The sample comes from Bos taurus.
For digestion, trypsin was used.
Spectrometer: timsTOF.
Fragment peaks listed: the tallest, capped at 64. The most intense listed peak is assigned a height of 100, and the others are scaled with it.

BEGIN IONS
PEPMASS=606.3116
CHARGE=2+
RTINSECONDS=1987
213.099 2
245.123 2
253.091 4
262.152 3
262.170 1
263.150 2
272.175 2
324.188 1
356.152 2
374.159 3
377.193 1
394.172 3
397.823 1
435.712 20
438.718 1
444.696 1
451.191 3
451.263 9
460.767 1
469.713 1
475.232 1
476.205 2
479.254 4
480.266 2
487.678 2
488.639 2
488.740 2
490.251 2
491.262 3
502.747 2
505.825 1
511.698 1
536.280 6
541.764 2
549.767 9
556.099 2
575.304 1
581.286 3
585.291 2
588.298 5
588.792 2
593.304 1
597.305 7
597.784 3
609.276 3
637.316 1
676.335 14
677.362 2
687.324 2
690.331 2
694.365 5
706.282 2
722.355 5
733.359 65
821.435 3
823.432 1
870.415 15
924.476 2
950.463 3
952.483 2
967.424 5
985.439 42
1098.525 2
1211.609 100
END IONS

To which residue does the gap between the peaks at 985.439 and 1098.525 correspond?
Measured gap 113.086 versus residue mass 113.084: a match to leucine or isoleucine (L/I).

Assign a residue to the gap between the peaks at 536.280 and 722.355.
The step is 186.075; tryptophan (W) has residue mass 186.079 and matches it.

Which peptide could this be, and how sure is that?
LLDHGWVESR 0.99

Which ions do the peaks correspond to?
245.123 = y2-NH3, 253.091 = DH internal, 262.152 = y2, 324.188 = b3-H2O, 374.159 = y3-NH3, 435.712 = y7^2+, 451.263 = a4, 479.254 = b4, 490.251 = y4, 536.280 = b5, 549.767 = y9^2+, 597.305 = precursor-H2O^2+, 597.784 = precursor-NH3^2+, 676.335 = y5, 694.365 = a6, 722.355 = b6, 733.359 = y6, 821.435 = b7, 870.415 = y7, 950.463 = b8, 967.424 = y8-H2O, 985.439 = y8, 1098.525 = y9, 1211.609 = precursor

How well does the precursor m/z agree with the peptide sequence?
Referenced to the computed m/z of 606.3120, the error is -0.7 ppm.

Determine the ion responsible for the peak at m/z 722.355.
The ion b6 gives the peak at m/z 722.355; it corresponds to the first 6 residues (LLDHGW), charge 1+.

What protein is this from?
GH3 domain containing (GHDC, F1MRP0), residues 417 to 426 (other genes whose proteins hold it: 1).